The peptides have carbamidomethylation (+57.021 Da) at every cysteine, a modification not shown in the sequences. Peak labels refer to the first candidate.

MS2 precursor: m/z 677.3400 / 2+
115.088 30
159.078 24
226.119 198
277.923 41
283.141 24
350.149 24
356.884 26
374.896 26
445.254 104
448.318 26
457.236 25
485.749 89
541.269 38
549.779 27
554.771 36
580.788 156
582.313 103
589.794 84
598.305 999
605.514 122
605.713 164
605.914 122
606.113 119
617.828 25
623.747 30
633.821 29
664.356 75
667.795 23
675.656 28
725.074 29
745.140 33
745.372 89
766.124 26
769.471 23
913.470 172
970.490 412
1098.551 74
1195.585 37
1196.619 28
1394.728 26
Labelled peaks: b2 159.08; internal PQ 226.12; internal PQG 283.14; y4 445.25; y8++ 457.24; y9++ 485.75; y10-NH3++ 541.27; y10++ 549.78; y5 582.31; y11-NH3++ 589.79; y11++ 598.31; y12++ 633.82; y6 745.37; y8 913.47; y9 970.49; y10 1098.55
Potential peptides: {"SAPQGPAYHGVNR": 0.99}
PTMs: none | Bond coverage: 8 of 12 | Protein's organism: Homo sapiens

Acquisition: Source organism: Homo sapiens. Fragmentation was done with HCD.